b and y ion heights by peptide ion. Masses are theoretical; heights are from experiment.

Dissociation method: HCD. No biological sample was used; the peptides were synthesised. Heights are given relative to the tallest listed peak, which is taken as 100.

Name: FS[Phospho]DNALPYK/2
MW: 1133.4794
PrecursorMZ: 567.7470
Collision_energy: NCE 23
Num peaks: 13
147.113 10 y1
310.176 6 y2
315.074 7 b2
407.229 100 y3
430.101 1 b3
520.313 16 y4
544.144 2 b4
591.350 6 y5
615.181 5 b5
705.393 8 y6
728.265 8 b6
820.420 13 y7
987.418 10 y8

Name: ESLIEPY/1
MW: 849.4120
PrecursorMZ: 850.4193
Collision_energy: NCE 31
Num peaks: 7
182.081 30 y1
217.082 10 b2
279.134 100 y2
330.166 60 b3
408.177 4 y3
443.250 14 b4
572.293 7 b5

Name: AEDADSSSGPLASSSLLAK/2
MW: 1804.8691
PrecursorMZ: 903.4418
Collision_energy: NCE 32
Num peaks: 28
147.113 19 y1
201.087 51 b2
218.150 38 y2
316.114 97 b3
331.234 27 y3
387.151 22 b4
444.318 14 y4
493.798 4 y10^2+
502.178 27 b5
531.350 19 y5
589.210 14 b6
618.382 27 y6
676.242 6 b7
705.414 80 y7
763.274 3 b8
776.451 54 y8
820.296 4 b9
889.535 8 y9
986.588 84 y10
1030.432 3 b11
1043.609 100 y11
1101.469 3 b12
1130.642 86 y12
1217.674 62 y13
1304.706 51 y14
1419.733 37 y15
1490.770 6 y16
1605.797 5 y17

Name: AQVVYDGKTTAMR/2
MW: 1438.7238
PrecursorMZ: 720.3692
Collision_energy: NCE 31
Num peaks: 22
175.119 7 y1
200.103 100 b2
299.171 76 b3
306.159 3 y2
377.197 3 y3
382.708 3 y7^2+
398.240 14 b4
440.221 3 y8^2+
478.244 5 y4
521.753 20 y9^2+
561.303 1 b5
571.287 28 y10^2+
579.292 13 y5
620.821 32 y11^2+
676.330 11 b6
684.851 5 y12^2+
707.387 5 y6
764.408 41 y7
879.435 38 y8
1042.499 79 y9
1141.567 46 y10
1240.635 29 y11

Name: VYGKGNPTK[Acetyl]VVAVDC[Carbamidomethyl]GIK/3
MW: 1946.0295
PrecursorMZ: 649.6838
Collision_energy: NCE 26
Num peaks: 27
147.113 5 y1
263.139 10 b2
317.218 3 y3
346.176 1 y6^2+
409.214 4 b8^2+
431.229 4 y8^2+
448.255 4 b4
477.249 14 y4
480.763 3 y9^2+
494.267 40 b9^2+
543.801 40 b10^2+
565.816 1 y10^2+
592.276 17 y5
619.320 12 b6
628.854 7 b12^2+
664.866 9 y12^2+
691.344 45 y6
716.373 1 b7
762.381 100 y7
817.420 12 b8
842.956 34 y16^2+
861.450 84 y8
924.488 21 y17^2+
960.518 46 y9
987.526 25 b9
1086.594 19 b10
1130.624 14 y10

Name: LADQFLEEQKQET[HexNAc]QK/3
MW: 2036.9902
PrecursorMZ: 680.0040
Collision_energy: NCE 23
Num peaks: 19
147.113 1 y1
185.128 48 b2
300.155 11 b3
428.214 8 b4
482.751 1 y6^2+
546.780 1 y7^2+
575.282 8 b5
579.298 1 y3
611.302 5 y8^2+
675.823 8 y9^2+
688.366 4 b6
732.365 18 y10^2+
805.899 25 y11^2+
817.409 10 b7
836.400 2 y5
869.928 15 y12^2+
927.442 100 y13^2+
946.452 1 b8
962.960 36 y14^2+